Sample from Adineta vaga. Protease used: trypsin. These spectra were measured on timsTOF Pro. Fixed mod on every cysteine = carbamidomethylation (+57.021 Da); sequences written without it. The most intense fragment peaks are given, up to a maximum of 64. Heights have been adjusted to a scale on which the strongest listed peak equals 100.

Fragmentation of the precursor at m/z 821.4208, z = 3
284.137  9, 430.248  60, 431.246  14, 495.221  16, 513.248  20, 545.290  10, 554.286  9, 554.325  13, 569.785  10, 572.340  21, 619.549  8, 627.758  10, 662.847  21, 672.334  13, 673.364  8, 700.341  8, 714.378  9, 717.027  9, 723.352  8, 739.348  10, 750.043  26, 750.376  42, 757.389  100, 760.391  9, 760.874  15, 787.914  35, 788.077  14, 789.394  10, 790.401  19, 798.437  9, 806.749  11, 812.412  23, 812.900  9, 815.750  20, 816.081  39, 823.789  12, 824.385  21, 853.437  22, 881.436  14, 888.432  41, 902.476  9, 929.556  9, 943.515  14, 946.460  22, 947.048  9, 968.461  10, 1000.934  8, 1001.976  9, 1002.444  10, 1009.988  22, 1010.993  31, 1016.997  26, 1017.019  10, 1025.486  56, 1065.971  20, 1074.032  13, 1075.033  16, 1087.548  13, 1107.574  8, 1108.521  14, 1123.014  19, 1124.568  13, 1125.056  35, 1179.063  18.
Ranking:
#1 TLTKQELEYFALHMPTEPWK [confident, 99%]
Modified residues: none
Theoretical neutral mass: 2461.2352 Da
Explained intensity: 53%
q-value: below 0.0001
Observed mass: 2461.241 Da
Annotated peaks:
430.25,y3
757.39,y6
888.43,y7
1025.49,y8
513.25,y8²⁺
569.79,y9²⁺
881.44,y14²⁺
1009.99,y16²⁺
1074.03,y17²⁺
1124.57,y18²⁺
750.04,y18³⁺
572.34,b5
943.52,b8
662.85,b11²⁺
787.91,b13²⁺
853.44,b14²⁺
1017.00,b17²⁺
554.33,b5-H2O
815.75,precursor-NH3³⁺
750.38,y18³⁺ 13C
816.08,precursor-NH3³⁺ 13C